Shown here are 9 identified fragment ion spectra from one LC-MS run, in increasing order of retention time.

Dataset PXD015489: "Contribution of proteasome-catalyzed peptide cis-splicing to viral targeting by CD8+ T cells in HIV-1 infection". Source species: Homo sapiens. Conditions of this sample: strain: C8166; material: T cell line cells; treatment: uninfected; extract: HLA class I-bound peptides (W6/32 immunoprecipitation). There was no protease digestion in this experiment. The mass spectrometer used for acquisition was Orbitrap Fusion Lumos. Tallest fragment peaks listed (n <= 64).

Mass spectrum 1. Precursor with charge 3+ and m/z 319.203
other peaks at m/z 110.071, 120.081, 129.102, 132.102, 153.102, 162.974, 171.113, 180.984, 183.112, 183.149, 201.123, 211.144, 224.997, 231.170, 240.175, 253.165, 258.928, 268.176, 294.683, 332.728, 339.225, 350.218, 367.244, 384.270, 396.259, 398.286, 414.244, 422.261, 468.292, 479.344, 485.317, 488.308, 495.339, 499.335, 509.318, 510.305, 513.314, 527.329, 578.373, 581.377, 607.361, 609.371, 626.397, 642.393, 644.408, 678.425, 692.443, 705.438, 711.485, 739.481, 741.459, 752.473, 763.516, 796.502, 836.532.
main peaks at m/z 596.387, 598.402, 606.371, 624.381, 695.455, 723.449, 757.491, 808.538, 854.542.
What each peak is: int(PLRKE) at 624.381, int(PLRKEV) at 723.449, y7 at 854.542, y6 at 757.491, b5 at 596.387, y5-H2O at 626.397, int(PLRK) at 495.339, y1 at 132.102, y5 at 644.408, int(LRKE) at 527.329, y7-H2O at 836.532, int(RKEV) at 513.314, int(LRK) at 398.286, int(PLR) at 367.244, b5-H2O at 578.373, y2 at 231.170, y6-H2O at 739.481, a2 at 171.113, int(RKE) at 414.244, y4 at 488.308, b4 at 468.292
Proposed peptides:
1) TPLRKEVL (0.99)
Order not fixed by the main ion series: none

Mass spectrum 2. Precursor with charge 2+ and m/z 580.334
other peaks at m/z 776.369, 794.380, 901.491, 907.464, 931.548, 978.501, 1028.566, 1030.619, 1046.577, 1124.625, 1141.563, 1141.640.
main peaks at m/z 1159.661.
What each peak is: precursor at 1159.661, b8 at 1028.566, y8 at 1030.619
Proposed peptides:
1) ELMKRVRDL (0.90)
Order not fixed by the main ion series: L2-D8

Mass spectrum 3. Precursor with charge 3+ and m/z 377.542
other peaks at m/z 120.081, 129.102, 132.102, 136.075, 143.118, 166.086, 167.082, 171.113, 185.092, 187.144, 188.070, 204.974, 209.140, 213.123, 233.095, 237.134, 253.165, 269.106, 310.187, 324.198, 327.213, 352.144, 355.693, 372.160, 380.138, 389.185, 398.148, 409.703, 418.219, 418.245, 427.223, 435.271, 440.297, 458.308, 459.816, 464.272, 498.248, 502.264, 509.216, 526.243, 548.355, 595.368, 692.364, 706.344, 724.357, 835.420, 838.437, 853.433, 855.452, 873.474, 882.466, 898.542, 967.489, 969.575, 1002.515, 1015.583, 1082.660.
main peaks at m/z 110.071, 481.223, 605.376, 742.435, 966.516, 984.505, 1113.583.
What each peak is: y5 at 605.376, y6 at 742.435, Imm-H at 110.071, y8-H2O at 984.505, y8 at 1002.515, b4-NH3 at 509.216, y4 at 548.355, Imm-F at 120.081, y7 at 873.474, y3 at 435.271, int(GLR) at 327.213, y1 at 166.086, b7-NH3^2 at 418.219, int(EMH-H2O) at 380.138, b3-NH3 at 372.160, b7-NH3 at 835.420, a4 at 498.248, int(EMH) at 398.148, int(MH) at 269.106, int(GL-CO) at 143.118, b4 at 526.243, int(GL) at 171.113, int(HGLR) at 464.272, y3-NH3 at 418.245, b3 at 389.185, int(GLRI) at 440.297
Proposed peptides:
1) KEMHGLRIF (0.99)
Order not fixed by the main ion series: R7-I8

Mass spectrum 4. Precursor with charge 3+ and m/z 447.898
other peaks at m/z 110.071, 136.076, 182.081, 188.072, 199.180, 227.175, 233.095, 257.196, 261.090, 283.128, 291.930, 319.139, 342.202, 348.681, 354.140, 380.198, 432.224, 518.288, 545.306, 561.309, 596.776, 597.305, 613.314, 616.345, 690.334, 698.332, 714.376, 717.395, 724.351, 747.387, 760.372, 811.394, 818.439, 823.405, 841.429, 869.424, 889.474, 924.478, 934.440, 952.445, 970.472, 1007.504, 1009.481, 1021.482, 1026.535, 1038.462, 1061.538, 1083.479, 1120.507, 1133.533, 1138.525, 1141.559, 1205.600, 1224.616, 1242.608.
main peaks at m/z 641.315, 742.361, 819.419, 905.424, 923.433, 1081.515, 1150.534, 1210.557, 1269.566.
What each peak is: y2 at 319.139, y11 at 1242.608, Imm-H at 110.071, y9 at 1026.535, y8 at 889.474, y3 at 432.224, y5 at 616.345, y7 at 818.439, y4 at 545.306, y1 at 182.081, y6 at 717.395, y10 at 1141.559, Imm-Y at 136.076
Proposed peptides:
1) VTDHATTALLHY (0.90)
Order not fixed by the main ion series: none

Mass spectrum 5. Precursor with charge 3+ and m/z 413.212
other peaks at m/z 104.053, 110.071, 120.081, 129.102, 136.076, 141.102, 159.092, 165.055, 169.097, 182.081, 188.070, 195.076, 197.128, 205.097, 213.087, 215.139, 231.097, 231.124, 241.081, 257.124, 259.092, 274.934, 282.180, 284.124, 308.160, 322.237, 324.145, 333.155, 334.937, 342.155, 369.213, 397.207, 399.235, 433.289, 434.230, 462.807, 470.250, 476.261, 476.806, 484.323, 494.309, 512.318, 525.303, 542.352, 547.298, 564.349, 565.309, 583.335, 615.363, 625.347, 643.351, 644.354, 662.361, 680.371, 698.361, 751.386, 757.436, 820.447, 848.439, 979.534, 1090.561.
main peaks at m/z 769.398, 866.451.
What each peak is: y7 at 866.451, y6 at 769.398, y4 at 583.335, y2 at 342.155, y5 at 698.361, int(PAD) at 284.124, Imm-W at 159.092, int(PA) at 169.097, y8 at 979.534, int(PA-CO) at 141.102, y1 at 205.097, b2-H2O at 241.081, int(PADLKH) at 662.361, int(LPAD) at 397.207, int(PADLK) at 525.303, y3 at 470.250, y7-H2O at 848.439, Imm-H at 110.071, a2 at 231.097, b2 at 259.092, int(LPA) at 282.180, y2-H2O at 324.145, y9-H2O at 1090.561, y6-H2O at 751.386
Proposed peptides:
1) EELPADLKHW (0.99)
Order not fixed by the main ion series: none

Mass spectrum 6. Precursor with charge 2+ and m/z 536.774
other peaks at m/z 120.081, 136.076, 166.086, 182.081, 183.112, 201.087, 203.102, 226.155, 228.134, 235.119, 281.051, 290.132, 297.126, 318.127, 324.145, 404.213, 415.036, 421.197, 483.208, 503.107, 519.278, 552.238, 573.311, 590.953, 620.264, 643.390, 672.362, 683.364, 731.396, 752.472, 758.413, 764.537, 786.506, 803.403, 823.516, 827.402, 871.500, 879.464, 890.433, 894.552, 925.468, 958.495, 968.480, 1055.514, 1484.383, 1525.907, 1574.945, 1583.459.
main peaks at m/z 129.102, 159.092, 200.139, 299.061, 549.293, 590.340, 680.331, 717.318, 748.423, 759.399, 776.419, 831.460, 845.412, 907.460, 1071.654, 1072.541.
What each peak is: b6 at 776.419, y6 at 845.412, a2 at 200.139, b5 at 590.340, precursor at 1072.541, Imm-W at 159.092, a6 at 748.423, y5 at 717.318, b7 at 907.460, b6-NH3 at 759.399, int(KPHW) at 549.293, y2 at 297.126, b2 at 228.134, y4 at 620.264, int(PH) at 235.119, y7 at 958.495, b6-H2O at 758.413, a7 at 879.464, int(WM-CO) at 290.132, y1 at 166.086, Imm-F at 120.081, int(WM) at 318.127, int(KP) at 226.155, int(PHW) at 421.197, b7-NH3 at 890.433, int(PHWM) at 552.238, b5-NH3 at 573.311, y3 at 483.208, int(HW) at 324.145
Proposed peptides:
1) NIKPHWMF (0.99)
Order not fixed by the main ion series: none

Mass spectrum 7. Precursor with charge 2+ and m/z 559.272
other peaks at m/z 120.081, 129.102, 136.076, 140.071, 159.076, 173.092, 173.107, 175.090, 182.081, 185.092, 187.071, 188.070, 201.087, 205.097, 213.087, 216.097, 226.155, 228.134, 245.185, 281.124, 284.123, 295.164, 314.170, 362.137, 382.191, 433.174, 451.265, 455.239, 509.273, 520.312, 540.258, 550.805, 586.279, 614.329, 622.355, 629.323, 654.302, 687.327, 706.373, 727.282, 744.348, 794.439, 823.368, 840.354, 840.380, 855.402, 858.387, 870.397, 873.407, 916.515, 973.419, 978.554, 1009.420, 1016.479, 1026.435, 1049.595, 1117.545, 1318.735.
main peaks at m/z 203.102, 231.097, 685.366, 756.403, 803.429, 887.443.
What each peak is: y7 at 887.443, y6 at 756.403, b2 at 231.097, y5 at 685.366, a2 at 203.102, y4 at 614.329, Imm-Y at 136.076, b3 at 362.137, b4 at 433.174, y1 at 182.081, y3 at 451.265, y8 at 1016.479, b7 at 823.368, y2 at 295.164, b2-H2O at 213.087
Proposed peptides:
1) TEMAAYRLY (0.99)
Order not fixed by the main ion series: none

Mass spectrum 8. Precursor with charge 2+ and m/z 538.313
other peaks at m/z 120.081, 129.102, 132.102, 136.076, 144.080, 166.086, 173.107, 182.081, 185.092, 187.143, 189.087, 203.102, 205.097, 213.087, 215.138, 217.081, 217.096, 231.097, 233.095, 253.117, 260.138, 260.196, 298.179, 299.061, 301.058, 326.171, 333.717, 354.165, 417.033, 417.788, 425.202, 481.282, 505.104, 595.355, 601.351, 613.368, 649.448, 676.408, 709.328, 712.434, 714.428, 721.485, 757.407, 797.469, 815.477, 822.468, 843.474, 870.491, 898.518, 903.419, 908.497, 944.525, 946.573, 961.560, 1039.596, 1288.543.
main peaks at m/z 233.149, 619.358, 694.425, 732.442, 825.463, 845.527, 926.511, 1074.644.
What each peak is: b8-H2O at 926.511, b7-H2O at 825.463, y7 at 845.527, y6 at 732.442, y2 at 233.149, b6-H2O at 694.425, y5 at 619.358, b7 at 843.474, b5-H2O at 595.355, y1 at 132.102, b8 at 944.525, b6 at 712.434, b3-H2O at 326.171, b2-H2O at 213.087, a2 at 203.102, y8 at 946.573, y6-H2O at 714.428, y5-H2O at 601.351, b2 at 231.097, a7 at 815.477, b5 at 613.368, b5-H2O^2 at 298.179, y2-H2O at 215.138, int(MT) at 233.095
Proposed peptides:
1) ETLLRVMTL (0.99)
Order not fixed by the main ion series: none

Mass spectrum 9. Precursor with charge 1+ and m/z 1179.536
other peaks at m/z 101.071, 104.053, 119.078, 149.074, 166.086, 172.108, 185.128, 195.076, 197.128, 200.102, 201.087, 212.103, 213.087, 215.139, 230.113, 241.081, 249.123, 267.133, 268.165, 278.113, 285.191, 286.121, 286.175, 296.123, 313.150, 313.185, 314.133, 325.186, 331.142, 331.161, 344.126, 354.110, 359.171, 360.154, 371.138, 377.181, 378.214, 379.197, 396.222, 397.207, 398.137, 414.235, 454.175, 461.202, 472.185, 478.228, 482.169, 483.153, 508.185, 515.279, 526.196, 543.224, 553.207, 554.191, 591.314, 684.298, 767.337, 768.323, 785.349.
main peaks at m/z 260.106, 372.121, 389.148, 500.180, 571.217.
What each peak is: b5 at 571.217, b4 at 500.180, int(MQ) at 260.106, b3 at 372.121, int(EMQ) at 389.148, a4 at 472.185, int(TQ) at 230.113, Imm-M at 104.053, int(TQT) at 331.161, int(ALT) at 286.175, y3-H2O at 377.181, y1 at 166.086, b7 at 785.349, int(MQA) at 331.142, b5-NH3 at 554.191, b5-H2O at 553.207, int(TQ-H2O) at 212.103, int(LT) at 215.139, Imm-Q at 101.071, int(QA) at 200.102, y4-H2O at 478.228, y2 at 267.133, a2 at 213.087, a3 at 344.126, y2-H2O at 249.123, int(EMQ-H2O) at 371.138, b6 at 684.298, int(QAL) at 313.185, int(TQT-H2O) at 313.150, b7-H2O at 767.337, int(LT-H2O) at 197.128, int(QA-CO) at 172.108, int(ALT-H2O) at 268.165, int(QALT) at 414.235, int(AL) at 185.128, a5 at 543.224, y5-H2O at 591.314, b2 at 241.081, b7-NH3 at 768.323
Proposed peptides:
1) [Gln->pyro-Glu]-QEMQALTQTF (0.99)
Order not fixed by the main ion series: Q1-E2